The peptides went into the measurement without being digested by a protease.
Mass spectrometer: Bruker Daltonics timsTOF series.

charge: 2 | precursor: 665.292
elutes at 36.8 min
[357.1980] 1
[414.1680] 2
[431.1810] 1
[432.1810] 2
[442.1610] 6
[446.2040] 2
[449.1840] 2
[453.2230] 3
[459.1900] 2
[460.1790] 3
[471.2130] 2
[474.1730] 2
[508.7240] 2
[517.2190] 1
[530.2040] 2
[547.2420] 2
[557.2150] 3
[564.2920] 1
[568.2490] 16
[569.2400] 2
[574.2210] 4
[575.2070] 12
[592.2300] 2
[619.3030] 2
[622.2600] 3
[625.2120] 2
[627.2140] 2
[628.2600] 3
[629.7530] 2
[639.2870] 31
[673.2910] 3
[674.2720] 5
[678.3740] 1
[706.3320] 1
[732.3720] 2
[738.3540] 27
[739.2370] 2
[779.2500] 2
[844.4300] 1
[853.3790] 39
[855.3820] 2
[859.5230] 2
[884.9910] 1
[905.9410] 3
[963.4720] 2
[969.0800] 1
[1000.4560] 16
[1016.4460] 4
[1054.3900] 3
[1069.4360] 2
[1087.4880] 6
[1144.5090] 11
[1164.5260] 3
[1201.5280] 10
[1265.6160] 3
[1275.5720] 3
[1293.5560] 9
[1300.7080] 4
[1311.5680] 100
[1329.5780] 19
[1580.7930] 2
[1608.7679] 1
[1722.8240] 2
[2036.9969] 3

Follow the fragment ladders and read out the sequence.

The uncharged mass of the precursor at m/z 665.292 (2+) is 1328.569 Da.

The y-ion series, read from the C-terminus, with a start of 19.018 (water plus a proton):
y ion 453.2230: +434.2052 = an open gap
y ion 568.2490: +115.0260 = D
y ion 639.2870: +71.0380 = A
y ion 738.3540: +99.0670 = V
y ion 853.3790: +115.0250 = D
y ion 1000.4560: +147.0770 = F
y ion 1087.4880: +87.0320 = S
y ion 1144.5090: +57.0210 = G
y ion 1201.5280: +57.0190 = G
The last y ion falls 128.05 short of MH+, which corresponds to Q

From these steps alone: QGGSFDVAD{434.2052}.

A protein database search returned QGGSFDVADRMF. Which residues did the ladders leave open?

RMF accounts for the 434.2052 gap (calc. 434.210).
The whole peptide comes to 1328.582 Da, against 1328.569 measured.

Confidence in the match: near certain
Peak labels: y3+ +RMF at 453.2230, y4+ +D at 568.2490, y5+ +A at 639.2870, y6+ +V at 738.3540, y7+ +D at 853.3790, y8+ +F at 1000.4560, y9+ +S at 1087.4880, y10+ +G at 1144.5090, y11+ +G at 1201.5280, b6+ at 592.2300, b11+ at 1164.5260, y5-NH3+ at 622.2600, b5-H2O+ at 459.1900, b5-NH3+ at 460.1790, b6-H2O+ at 574.2210, b6-NH3+ at 575.2070, b7-H2O+ at 673.2910, b7-NH3+ at 674.2720, b10-NH3+ at 1016.4460, b10-NH3++ at 508.7240, precursor+ at 1329.5780